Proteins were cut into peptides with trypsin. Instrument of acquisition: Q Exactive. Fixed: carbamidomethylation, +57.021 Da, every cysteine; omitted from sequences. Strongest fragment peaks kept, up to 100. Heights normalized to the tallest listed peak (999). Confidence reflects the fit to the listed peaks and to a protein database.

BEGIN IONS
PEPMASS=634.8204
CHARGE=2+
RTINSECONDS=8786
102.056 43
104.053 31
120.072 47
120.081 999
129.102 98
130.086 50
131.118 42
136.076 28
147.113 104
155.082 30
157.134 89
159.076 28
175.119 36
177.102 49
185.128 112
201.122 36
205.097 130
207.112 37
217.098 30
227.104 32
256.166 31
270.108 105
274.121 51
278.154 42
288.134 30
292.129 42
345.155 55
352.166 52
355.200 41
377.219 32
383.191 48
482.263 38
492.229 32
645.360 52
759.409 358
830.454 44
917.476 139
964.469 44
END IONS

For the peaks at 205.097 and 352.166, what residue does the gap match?
The spacing of 147.069 matches phenylalanine (F), whose residue mass is 147.068.

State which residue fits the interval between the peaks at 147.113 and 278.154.
Subtraction gives 131.041, which matches the residue mass of methionine (M) (131.040).

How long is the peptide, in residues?
A total of 12 residues.

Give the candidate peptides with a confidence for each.
FGFSAPGDIVMK
Reliability: 99%

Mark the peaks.
immonium F (120.081), y7 (759.409), y9 (917.476), b2 (205.097), int. PGD (270.108), y1 (147.113), y1-H2O (129.102), b3 (352.166), int. GFS-H2O (274.121), y1-NH3 (130.086), a2 (177.102), int. PGDI (383.191), y2 (278.154), int. GFS (292.129), int. PGDIV (482.263), y3 (377.219), b5-H2O (492.229), immonium M (104.053), int. PG (155.082), int. SA (159.076)

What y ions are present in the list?
y1, y2, y3, y7 and y9.

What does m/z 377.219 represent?
It is y3 at m/z 377.219: the last 3 residues (VMK), charge 1+.